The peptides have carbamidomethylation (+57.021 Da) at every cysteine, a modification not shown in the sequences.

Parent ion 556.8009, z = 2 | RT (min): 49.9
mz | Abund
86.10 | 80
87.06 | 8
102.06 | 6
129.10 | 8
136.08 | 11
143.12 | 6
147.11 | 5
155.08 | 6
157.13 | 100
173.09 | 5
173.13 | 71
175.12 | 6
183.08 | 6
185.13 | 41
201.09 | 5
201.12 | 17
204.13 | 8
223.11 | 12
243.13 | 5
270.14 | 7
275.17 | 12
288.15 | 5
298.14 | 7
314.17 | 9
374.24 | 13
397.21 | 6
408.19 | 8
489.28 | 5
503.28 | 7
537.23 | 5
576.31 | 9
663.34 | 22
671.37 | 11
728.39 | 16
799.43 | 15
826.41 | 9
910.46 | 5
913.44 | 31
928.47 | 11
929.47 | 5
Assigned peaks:
147.11: y1 +K
204.13: y2 +G
275.17: y3 +A
374.24: y4 +V
503.28: y5 +E
671.37: y7 +PA
728.39: y8 +G
799.43: y9 +A
928.47: y10 +E
185.13: b2 +AI
314.17: b3 +E
129.10: y1-18
910.46: y10-18
157.13: a2
155.08: int GP
173.09: int EA-28
183.08: int EA-18
201.09: int EA
243.13: int IE
298.14: int PAE
397.21: int PAEV
86.10: immonium L/I
102.06: immonium E
Likeliest peptide: AIEAGPAEVAGK
Confidence in the match: 99%
Alternative assignments: -
Molecular formula: C48H81N13O17
Calculated mass: 1111.5873 Da
Precursor error: -0.1 ppm
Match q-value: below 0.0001
Source protein: Microsomal triglyceride transfer protein large subunit (mttp, A0A0R4IVV0)
Observed mass: 1111.587 Da
Residues whose order the peaks leave open: A1-I2, P6-A7

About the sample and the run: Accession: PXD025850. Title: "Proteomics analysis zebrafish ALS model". Sample source (organism): Danio rerio. Sample conditions: material: whole larvae; time: 6 days post fertilization. Enzymatic digestion was performed using trypsin. Note that the instrument was Q Exactive.